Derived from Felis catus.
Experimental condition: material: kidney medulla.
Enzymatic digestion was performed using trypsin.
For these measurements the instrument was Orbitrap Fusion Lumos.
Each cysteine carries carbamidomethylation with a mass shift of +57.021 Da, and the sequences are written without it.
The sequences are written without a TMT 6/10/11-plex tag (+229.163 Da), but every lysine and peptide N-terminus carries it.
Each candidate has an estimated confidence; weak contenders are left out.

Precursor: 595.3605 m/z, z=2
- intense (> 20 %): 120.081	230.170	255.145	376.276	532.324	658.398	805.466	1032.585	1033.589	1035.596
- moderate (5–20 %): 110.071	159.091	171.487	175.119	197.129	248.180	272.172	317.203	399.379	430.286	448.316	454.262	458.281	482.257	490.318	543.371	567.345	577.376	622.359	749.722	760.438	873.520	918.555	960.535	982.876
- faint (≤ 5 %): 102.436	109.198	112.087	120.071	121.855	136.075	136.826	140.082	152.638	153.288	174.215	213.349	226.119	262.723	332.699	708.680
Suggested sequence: SLLDFLPR 0.99
Mods: only the fixed ones
Monoisotopic mass: 1188.7069 Da
Explained intensity: 55%
Bond coverage: 7 of 7
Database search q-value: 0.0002
Taxon: Felis catus
Observed mass: 1188.706 Da
Order not fixed by the main ion series: none
Labelled peaks:
mz,ion
175.119,y1 +R
272.172,y2 +P
532.324,y4 +FL
760.438,y6 +LD
873.520,y7 +L
317.203,b1 +S
430.286,b2 +L
543.371,b3 +L
658.398,b4 +D
805.466,b5 +F
918.555,b6 +L
255.145,y2-NH3
112.087,imm R-NH3
120.081,imm F
230.170,cleaved tag